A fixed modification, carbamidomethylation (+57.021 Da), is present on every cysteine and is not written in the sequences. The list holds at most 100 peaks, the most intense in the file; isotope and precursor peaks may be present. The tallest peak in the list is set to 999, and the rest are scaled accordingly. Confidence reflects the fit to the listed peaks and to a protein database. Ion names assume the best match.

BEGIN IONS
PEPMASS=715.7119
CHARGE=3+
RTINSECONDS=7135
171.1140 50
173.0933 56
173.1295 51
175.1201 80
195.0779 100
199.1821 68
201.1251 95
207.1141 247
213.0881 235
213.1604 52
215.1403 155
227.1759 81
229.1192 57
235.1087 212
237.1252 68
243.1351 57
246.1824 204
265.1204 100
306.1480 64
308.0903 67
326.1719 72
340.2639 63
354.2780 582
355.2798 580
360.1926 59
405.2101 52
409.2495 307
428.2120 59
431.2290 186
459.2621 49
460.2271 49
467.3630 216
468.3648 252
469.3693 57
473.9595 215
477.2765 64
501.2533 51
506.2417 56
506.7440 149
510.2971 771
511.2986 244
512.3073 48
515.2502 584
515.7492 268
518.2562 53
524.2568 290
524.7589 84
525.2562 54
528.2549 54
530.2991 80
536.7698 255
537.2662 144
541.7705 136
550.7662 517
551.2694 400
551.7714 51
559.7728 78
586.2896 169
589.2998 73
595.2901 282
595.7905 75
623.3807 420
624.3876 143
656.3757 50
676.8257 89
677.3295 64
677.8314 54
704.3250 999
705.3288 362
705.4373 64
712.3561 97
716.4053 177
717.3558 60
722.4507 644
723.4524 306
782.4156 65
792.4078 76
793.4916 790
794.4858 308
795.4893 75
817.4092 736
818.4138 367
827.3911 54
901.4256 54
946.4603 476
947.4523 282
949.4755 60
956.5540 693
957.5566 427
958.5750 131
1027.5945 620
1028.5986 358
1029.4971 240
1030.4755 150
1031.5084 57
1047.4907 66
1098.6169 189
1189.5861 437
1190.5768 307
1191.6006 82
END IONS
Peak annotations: y2 +VK = 246.1824 | y3 +Y = 409.2495 | y4 +T = 510.2971 | y5 +L = 623.3807 | y6 +V = 722.4507 | y7 +A = 793.4916 | y8 +Y = 956.5540 | y9 +A = 1027.5945 | y10 +A = 1098.6169 | b4 = 360.1926 | b5 +A = 431.2290 | b6 +S = 518.2562 | b7 +A = 589.2998 | b8 +D = 704.3250 | b9 +I = 817.4092 | b10 +E = 946.4603 | b11 +T = 1047.4907 | b11^2 = 524.2568 | b12^2 +A = 559.7728 | b13 +A = 1189.5861 | b13^2 = 595.2901 | b14^2 +Y = 676.8257 | b15^2 +A = 712.3561 | y6-NH3 = 705.4373 | b5-H2O^2 = 207.1141 | b11-H2O = 1029.4971 | b11-NH3 = 1030.4755 | b11-H2O^2 = 515.2502 | b12-H2O^2 = 550.7662 | b13-H2O^2 = 586.2896 | int. AV = 171.1140 | int. TA = 173.0933 | int. DI-CO = 201.1251 | int. VL = 213.1604 | int. LT = 215.1403 | int. DI = 229.1192 | int. AY = 235.1087 | int. TY-CO = 237.1252 | int. IE = 243.1351 | int. TY = 265.1204 | int. AAY = 306.1480 | int. VLTY = 477.2765 | y4 isotope = 511.2986 | b11-H2O^2 isotope = 515.7492 | b11^2 isotope = 524.7589 | b11^2 2nd isotope = 525.2562 | b12-H2O^2 isotope = 551.2694 | b12-H2O^2 2nd isotope = 551.7714 | b13^2 isotope = 595.7905 | y5 isotope = 624.3876 | b14^2 isotope = 677.3295 | b14^2 2nd isotope = 677.8314 | b8 isotope = 705.3288 | y6 isotope = 723.4524 | b9 isotope = 818.4138 | y8 isotope = 957.5566 | y9 isotope = 1028.5986
Top candidate: KGSSASADIETAAYAVLTYVK (prob. 0.99)
Mods: none
Molecular formula: C95H153N23O33
Calculated mass: 2144.1001 Da
Precursor error: +6.4 ppm
Intensity explained: 72%
Bond coverage: 16 of 20
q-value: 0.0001
Precursor neutral mass: 2144.114 Da
Order not shown by the fragments: K1-S4, V20-K21

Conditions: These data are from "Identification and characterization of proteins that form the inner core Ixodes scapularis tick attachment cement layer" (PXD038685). Organisms in this study: Ixodes scapularis and Oryctolagus cuniculus. Sample conditions: extract: urea protein extract, trypsin digest. Digestion enzyme: trypsin. Acquired on Q Exactive HF.